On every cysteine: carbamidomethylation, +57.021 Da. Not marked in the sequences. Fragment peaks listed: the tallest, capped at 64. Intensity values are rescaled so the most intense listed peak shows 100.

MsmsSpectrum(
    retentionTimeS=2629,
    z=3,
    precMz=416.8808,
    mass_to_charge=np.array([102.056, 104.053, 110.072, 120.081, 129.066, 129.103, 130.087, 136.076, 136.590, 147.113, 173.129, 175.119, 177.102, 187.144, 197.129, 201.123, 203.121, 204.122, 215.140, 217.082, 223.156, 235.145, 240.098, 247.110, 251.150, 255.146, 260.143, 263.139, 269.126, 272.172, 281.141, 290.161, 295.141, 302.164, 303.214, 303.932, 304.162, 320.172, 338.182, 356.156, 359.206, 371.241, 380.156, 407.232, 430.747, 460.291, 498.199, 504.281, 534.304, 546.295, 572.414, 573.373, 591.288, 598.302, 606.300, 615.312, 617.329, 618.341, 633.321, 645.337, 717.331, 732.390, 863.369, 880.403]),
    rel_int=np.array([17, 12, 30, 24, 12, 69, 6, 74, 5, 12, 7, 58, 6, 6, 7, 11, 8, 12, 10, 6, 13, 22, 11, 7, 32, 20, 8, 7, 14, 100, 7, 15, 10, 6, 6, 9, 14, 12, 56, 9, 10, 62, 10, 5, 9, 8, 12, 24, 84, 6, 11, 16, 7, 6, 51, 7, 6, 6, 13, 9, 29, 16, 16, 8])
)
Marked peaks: 175.119 [y1] | 304.162 [y2] | 504.281 [y4] | 633.321 [y5] | 732.390 [y6] | 430.747 [y7++] | 615.312 [y5-H2O] | 240.098 [b2-H2O] | 598.302 [b5-H2O] | 102.056 [a1] | 104.053 [Imm-M]
Match: EQMKVESLER
Probability: 99%
Mods: none
Molecular formula: C51H89N15O19S
Protein match: Transforming acidic coiled-coil-containing protein 1 (Tacc1, Q6Y685)
Residues: 738-747
Organism: Mus musculus
Residues whose order the peaks leave open: E1-M3, S7-L8

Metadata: Biological source: Mus musculus. Recorded for this sample: genotype: wild type; health: healthy. enzyme=trypsin. These are HCD spectra acquired on Q Exactive HF-X.